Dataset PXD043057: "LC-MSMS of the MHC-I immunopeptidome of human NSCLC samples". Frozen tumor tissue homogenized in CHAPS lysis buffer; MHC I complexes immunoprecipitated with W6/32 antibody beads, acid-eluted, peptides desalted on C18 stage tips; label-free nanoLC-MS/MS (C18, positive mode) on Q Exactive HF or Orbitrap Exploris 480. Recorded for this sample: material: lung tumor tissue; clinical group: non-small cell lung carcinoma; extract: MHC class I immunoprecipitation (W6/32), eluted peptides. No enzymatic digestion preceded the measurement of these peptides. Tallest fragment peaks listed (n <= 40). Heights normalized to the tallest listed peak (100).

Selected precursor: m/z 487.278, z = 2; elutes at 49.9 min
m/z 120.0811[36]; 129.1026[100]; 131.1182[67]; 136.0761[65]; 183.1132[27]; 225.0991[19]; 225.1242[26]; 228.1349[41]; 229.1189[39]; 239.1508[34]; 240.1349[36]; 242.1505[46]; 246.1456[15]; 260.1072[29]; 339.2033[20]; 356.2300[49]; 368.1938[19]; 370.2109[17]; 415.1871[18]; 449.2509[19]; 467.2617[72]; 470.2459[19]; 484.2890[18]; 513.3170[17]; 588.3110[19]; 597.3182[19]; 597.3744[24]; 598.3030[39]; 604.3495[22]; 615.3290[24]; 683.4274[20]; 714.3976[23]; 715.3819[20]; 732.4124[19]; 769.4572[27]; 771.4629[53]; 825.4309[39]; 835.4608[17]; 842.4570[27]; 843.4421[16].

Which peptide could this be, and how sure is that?
IQQKVMQV (firm, 99%)

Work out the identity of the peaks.
242.1505 is b2, 228.1349 is y2-H2O, 229.1189 is y2-NH3, 225.1242 is b2-NH3, 597.3744 is b5, 604.3495 is y5, 715.3819 is y6-NH3, 732.4124 is y6, 370.2109 is b3, 843.4421 is y7-NH3, 246.1456 is y2